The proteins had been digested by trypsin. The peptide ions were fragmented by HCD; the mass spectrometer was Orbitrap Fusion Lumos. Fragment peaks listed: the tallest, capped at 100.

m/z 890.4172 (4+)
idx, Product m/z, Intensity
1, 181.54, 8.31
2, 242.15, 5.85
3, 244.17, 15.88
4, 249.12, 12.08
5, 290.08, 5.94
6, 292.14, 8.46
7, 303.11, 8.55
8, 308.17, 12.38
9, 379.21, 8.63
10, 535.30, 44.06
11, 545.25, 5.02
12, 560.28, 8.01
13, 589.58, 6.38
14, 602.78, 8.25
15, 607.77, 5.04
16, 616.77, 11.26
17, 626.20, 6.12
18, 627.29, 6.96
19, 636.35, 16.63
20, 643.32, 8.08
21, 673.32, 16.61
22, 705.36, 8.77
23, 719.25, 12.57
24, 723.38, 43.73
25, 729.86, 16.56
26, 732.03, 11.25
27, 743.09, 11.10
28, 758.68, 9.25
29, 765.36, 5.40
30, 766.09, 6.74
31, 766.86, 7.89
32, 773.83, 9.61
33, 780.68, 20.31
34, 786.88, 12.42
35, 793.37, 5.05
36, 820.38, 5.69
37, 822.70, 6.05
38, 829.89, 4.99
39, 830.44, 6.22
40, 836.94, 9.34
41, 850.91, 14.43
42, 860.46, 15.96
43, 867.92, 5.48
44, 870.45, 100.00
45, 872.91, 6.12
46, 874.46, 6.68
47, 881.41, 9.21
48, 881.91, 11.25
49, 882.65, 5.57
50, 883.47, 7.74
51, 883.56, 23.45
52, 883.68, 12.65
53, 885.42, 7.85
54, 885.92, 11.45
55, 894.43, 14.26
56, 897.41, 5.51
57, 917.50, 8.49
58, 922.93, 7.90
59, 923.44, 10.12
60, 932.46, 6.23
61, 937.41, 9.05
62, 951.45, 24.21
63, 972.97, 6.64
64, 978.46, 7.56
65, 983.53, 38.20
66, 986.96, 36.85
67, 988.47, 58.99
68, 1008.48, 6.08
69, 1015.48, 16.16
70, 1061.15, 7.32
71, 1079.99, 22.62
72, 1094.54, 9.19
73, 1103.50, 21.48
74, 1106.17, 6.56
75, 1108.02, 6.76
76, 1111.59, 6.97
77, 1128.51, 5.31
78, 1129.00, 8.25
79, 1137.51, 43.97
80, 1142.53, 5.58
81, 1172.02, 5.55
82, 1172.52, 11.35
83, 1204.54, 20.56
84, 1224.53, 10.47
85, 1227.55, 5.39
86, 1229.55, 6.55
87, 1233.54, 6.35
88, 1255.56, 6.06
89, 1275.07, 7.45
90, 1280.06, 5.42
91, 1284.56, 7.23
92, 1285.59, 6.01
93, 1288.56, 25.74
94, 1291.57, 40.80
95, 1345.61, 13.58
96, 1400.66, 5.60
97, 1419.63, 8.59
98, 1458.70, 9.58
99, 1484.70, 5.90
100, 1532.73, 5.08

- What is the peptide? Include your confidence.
  LGHAGGNQSDASHLLNQSGGAGEDC[Propionamide]QIFSTPGHPK
Estimated confidence: high
Also possible: none

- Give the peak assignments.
  244.17 y2 +PK | 535.30 y5 +PGH | 636.35 y6 +T | 723.38 y7 +S | 870.45 y8 +F | 983.53 y9 +I | 1111.59 y10 +Q | 643.32 y11(2+) +C[Propionamide] | 1400.66 y12 +D | 765.36 y13(2+) +E | 308.17 b3 +LGH | 379.21 b4 +A | 937.41 b10 | 616.77 b13(2+) +ASH | 673.32 b14(2+) +L | 1458.70 b15 +L | 729.86 b15(2+) | 786.88 b16(2+) +N | 850.91 b17(2+) +Q | 894.43 b18(2+) +S | 922.93 b19(2+) +G | 951.45 b20(2+) +G | 986.96 b21(2+) +A | 1015.48 b22(2+) +G | 1079.99 b23(2+) +E | 1137.51 b24(2+) +D | 758.68 b24(3+) | 1224.53 b25(2+) +C[Propionamide] | 1288.56 b26(2+) +Q | 820.38 y15-H2O(2+) | 607.77 b13-H2O(2+) | 885.42 b18-H2O(2+) | 978.46 b21-NH3(2+) | 1128.51 b24-H2O(2+) | 1129.00 b24-NH3(2+) | 1280.06 b26-NH3(2+) | 885.92 p-H2O(4+) | 242.15 int. QI | 290.08 int. DC[Propionamide] | 292.14 int. PGH | 303.11 int. C[Propionamide]Q | 923.44 b19(2+)+i

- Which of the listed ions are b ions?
  b3, b4, b10, b13, b14, b15, b16, b17, b18, b19, b20, b21, b22, b23, b24, b25 and b26.

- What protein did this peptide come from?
  RNA-binding protein 27 (RBM27, Q9P2N5), residues 752 to 786.